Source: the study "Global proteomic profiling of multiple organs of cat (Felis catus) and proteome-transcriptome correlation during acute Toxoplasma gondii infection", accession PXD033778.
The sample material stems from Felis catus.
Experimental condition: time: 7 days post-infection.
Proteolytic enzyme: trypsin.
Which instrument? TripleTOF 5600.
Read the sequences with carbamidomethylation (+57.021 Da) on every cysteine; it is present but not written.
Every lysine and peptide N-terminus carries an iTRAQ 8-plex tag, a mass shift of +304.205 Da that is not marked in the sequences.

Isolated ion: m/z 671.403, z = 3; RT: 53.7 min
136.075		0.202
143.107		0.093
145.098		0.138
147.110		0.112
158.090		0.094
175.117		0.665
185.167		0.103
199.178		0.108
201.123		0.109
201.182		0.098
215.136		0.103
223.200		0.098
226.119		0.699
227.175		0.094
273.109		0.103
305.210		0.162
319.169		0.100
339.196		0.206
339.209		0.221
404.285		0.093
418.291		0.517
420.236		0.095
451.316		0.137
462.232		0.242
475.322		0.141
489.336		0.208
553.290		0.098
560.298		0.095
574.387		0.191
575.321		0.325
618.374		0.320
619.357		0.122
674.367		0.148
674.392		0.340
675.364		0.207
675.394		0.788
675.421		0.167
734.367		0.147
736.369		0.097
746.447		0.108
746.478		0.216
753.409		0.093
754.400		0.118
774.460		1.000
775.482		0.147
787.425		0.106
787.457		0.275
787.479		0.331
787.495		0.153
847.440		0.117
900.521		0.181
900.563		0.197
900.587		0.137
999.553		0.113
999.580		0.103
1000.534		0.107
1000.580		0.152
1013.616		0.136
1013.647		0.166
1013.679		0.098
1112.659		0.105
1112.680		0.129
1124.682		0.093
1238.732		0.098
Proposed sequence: IAEGVPQLLIVLTADR (confidence 99%)
Modifications: only the fixed ones | Molecular formula: C84[13C]7H158N23[15N]O26 | Monoisotopic mass: 2011.1984 Da | Matched intensity: 53% | Bond coverage: 12 of 15 | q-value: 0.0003 | Organism: Felis catus
Peaks accounted for: 774.460 [b5], 675.394 [b4], 226.119 [int(PQ)], 175.117 [y1], 418.291 [b1], 674.392 [y6], 575.321 [y5], 618.374 [b3], 787.457 [y7], 462.232 [y4], 489.336 [b2], 900.563 [y8], 1013.647 [y9], 305.210 [whole tag], 199.178 [int(LL-28)], 1112.659 [b8], 999.580 [b7], 1238.732 [y11], 158.090 [y1-17], 227.175 [int(LL)], 1124.682 [y10-17]